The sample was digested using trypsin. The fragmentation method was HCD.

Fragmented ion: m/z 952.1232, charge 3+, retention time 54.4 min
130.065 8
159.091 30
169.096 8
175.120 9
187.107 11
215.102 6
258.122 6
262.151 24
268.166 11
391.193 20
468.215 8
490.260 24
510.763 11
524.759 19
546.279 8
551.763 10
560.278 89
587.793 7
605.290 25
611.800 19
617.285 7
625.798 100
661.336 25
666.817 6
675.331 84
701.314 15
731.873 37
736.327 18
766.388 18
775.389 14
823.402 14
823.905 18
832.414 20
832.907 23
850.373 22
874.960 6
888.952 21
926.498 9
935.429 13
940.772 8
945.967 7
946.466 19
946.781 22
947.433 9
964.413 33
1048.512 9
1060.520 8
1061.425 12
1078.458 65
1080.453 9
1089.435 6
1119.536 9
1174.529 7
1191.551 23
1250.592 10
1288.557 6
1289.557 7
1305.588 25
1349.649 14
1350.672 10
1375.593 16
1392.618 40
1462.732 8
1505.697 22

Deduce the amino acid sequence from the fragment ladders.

Precursor (3+) at m/z 952.1232: neutral mass 2853.348 Da.

y ladder from the C-terminus, baseline water + proton = 19.018:
y1 175.120: +156.102 = R
y2 262.151: +87.031 = S
y3 391.193: +129.042 = E
y4 490.260: +99.067 = V
y5 605.290: +115.030 = D
y6 736.327: +131.037 = M
y7 850.373: +114.046 = N
y8 964.413: +114.040 = N
y9 1078.458: +114.045 = N
y10 1191.551: +113.093 = L/I
y11 1305.588: +114.037 = N
y12 1392.618: +87.030 = S
y13 1505.697: +113.079 = L/I
Last y -> MH+ (whole peptide): 1348.66 = a gap (residues unknown)

From the N-terminus, the b series, with one proton (1.007) as its origin:
b 701.314: +700.307 = a gap (residues unknown)
b 935.429: +234.115 = a gap (could be A + Y, or F + S, or H + P, in either order)
b 1048.512: +113.083 = L/I
b 1119.536: +71.024 = A
b 1250.592: +131.056 = M
b 1349.649: +99.057 = V
b 1462.732: +113.083 = L/I

These singly charged ions give only part of the sequence: <gap 700.307><gap 234.115>LAMVLSNLNNNMDVESR. Any L could be I.

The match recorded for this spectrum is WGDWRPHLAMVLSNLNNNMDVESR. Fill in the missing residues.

Gap 700.307 -> WGDWR (700.308)
Gap 234.115 -> PH (234.112)
The whole peptide comes to 2853.344 Da, against 2853.348 measured.

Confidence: firm, 99%
Marked peaks: y1+ = 175.120, y2+ = 262.151, y3+ = 391.193, y4+ = 490.260, y5+ = 605.290, y6+ = 736.327, y7+ = 850.373, y8+ = 964.413, y9+ = 1078.458, y10+ = 1191.551, y11+ = 1305.588, y12+ = 1392.618, y13+ = 1505.697, b5+ = 701.314, b7+ = 935.429, b7++ = 468.215, b8+ = 1048.512, b8++ = 524.759, b9+ = 1119.536, b9++ = 560.278, b10+ = 1250.592, b10++ = 625.798, b11+ = 1349.649, b11++ = 675.331, b12+ = 1462.732, b12++ = 731.873, b13++ = 775.389, b14++ = 832.414, b15++ = 888.952, b16++ = 945.967, y9-NH3+ = 1061.425, y10-NH3+ = 1174.529, y11-NH3+ = 1288.557, y12-NH3+ = 1375.593, b9-NH3++ = 551.763, b10-NH3++ = 617.285, b11-NH3++ = 666.817, b13-H2O++ = 766.388, b14-H2O++ = 823.402, b14-NH3++ = 823.905, int(DV-CO) = 187.107, int(DV) = 215.102, Imm-W = 159.091, y11-NH3+ 13C = 1289.557